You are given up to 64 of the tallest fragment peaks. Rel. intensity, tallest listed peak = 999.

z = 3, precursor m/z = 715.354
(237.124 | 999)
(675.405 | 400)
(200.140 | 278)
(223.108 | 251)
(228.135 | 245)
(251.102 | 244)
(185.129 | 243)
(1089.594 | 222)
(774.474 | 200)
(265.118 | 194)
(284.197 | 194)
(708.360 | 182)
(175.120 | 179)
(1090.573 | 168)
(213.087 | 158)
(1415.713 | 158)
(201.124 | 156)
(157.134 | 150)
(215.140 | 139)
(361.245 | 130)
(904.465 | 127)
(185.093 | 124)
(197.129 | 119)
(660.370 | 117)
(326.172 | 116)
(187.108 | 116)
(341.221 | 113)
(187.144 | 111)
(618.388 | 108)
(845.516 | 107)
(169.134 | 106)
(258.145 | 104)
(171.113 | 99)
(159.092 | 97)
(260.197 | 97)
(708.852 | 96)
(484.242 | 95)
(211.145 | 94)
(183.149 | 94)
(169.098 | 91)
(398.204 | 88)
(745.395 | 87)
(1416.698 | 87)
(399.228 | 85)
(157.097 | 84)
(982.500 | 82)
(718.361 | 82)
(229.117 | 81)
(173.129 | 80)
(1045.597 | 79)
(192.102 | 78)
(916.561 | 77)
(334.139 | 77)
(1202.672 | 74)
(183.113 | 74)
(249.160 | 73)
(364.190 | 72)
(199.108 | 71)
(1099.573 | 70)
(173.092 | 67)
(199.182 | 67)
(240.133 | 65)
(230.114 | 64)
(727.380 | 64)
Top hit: TYSYLTPDLWK[Carboxymethyl]EEALEK
Confidence: possible, 40%
Other contenders: -
Observed mass: 2143.040 Da
Peak identities: {"y6": 718.361, "y7 +K[Carboxymethyl]": 904.465, "y11": 1415.713, "y11 2+": 708.360, "b2 +TY": 265.118, "y2-H2O": 258.145, "b3-H2O": 334.139, "a2": 237.124, "internal-PDL": 326.172, "internal-SYL": 364.190, "Imm-W": 159.092}

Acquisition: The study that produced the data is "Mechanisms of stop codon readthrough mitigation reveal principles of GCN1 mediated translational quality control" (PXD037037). The study's record names Caenorhabditis elegans and Homo sapiens. Peptides were produced with trypsin as the protease. Instrument = Q Exactive HF; fragmentation = HCD.